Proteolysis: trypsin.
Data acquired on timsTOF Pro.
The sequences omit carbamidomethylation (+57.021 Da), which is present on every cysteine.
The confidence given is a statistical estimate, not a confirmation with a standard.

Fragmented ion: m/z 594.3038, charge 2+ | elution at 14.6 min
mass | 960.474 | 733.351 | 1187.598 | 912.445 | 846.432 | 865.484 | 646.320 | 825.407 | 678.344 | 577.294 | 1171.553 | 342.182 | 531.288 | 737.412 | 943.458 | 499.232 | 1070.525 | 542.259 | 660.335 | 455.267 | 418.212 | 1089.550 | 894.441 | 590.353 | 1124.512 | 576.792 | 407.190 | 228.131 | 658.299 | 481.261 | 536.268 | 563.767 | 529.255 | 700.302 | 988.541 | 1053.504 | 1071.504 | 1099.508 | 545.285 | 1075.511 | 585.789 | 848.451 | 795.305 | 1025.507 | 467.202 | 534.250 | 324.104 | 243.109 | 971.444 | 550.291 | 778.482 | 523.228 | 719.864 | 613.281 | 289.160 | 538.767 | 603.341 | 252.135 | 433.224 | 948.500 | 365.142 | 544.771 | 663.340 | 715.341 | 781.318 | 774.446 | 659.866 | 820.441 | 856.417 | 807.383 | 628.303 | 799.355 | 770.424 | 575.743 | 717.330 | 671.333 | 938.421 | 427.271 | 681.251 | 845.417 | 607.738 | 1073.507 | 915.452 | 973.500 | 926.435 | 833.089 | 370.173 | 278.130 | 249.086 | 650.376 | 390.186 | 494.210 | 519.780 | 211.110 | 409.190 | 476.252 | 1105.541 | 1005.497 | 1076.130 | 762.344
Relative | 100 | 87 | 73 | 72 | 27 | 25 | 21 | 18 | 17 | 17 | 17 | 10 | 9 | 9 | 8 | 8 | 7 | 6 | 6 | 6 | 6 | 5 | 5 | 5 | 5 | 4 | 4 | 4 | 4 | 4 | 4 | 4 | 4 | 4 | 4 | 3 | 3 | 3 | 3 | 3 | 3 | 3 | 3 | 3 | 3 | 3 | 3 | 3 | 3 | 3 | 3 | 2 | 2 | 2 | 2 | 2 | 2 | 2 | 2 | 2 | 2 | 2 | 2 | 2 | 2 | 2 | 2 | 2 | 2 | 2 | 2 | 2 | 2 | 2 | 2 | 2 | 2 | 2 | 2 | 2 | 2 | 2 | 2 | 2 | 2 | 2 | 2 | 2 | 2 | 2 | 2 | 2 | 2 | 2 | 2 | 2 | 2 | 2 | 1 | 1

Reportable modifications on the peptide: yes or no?
Negative.

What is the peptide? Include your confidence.
1. VQNISDLENR - 99%

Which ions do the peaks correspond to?
211.110 -> b2-NH3, 228.131 -> b2, 243.109 -> int. QN, 289.160 -> y2, 342.182 -> b3, 418.212 -> y3, 455.267 -> b4, 531.288 -> y4, 544.771 -> y9(2+), 585.789 -> precursor-NH3(2+), 628.303 -> y5-H2O, 646.320 -> y5, 715.341 -> y6-H2O, 733.351 -> y6, 846.432 -> y7, 943.458 -> y8-NH3, 960.474 -> y8, 1070.525 -> y9-H2O, 1071.504 -> y9-NH3, 1187.598 -> precursor

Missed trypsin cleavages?
Count: 0.